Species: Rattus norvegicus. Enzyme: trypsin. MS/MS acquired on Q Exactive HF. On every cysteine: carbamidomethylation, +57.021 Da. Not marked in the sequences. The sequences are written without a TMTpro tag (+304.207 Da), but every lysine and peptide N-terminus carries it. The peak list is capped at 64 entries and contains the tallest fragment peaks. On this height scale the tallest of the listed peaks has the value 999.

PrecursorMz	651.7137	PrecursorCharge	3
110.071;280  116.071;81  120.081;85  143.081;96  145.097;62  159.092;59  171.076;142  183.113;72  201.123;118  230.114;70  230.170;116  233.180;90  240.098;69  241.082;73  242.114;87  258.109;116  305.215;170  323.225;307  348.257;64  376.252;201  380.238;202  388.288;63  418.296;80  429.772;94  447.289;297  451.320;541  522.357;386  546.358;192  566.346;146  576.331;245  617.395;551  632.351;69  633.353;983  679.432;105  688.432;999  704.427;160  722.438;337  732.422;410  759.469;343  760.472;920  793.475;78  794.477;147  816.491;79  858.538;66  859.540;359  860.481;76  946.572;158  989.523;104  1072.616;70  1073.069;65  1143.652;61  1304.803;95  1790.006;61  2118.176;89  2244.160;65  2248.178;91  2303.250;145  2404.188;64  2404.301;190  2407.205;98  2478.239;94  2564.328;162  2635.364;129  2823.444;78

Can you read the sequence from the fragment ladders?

A precursor at m/z 651.7137 with charge 3+ means a neutral mass of 1952.119 Da.

y series read C-terminus first; origin at water plus a proton (19.018):
y1 451.320: +432.302 = K(+304.21)
y2 522.357: +71.037 = A
y4 722.438: +200.081 = a gap that may be A + E (this step gives no order)
y5 793.475: +71.037 = A
Gap between the last y ion and the whole peptide (MH+): 1159.65 = an open gap

We read the b series from the N-terminus, starting from a proton (1.007):
b1 376.252: +375.245 = A with the terminal +304.21
b2 447.289: +71.037 = A
b3 546.358: +99.069 = V
b4 617.395: +71.037 = A
b5 688.432: +71.037 = A
b6 759.469: +71.037 = A
b7 858.538: +99.069 = V

The complement of y 793.475 lies 302.12 from b 858.538: an open gap

So far the sequence reads AAVAAAV(302.12 Da)A(200.081 Da)AK, with masses in place of the unread parts.

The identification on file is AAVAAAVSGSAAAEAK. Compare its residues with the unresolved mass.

Gap 302.12 -> SGSA (302.123)
Gap 200.081 -> AE (200.080)
Its calculated mass is 1952.119 Da, and the precursor gives 1952.119.

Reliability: very strong, 99%
Peak labels: 143.081 internal AA | 230.114 internal SAA | 305.215 tag ion | 348.257 a1 | 376.252 b1 | 447.289 b2 | 451.320 y1 | 522.357 y2 | 546.358 b3 | 617.395 b4 | 633.353 y11^2+ | 688.432 b5 | 704.427 y4-H2O | 722.438 y4 | 759.469 b6 | 793.475 y5 | 858.538 b7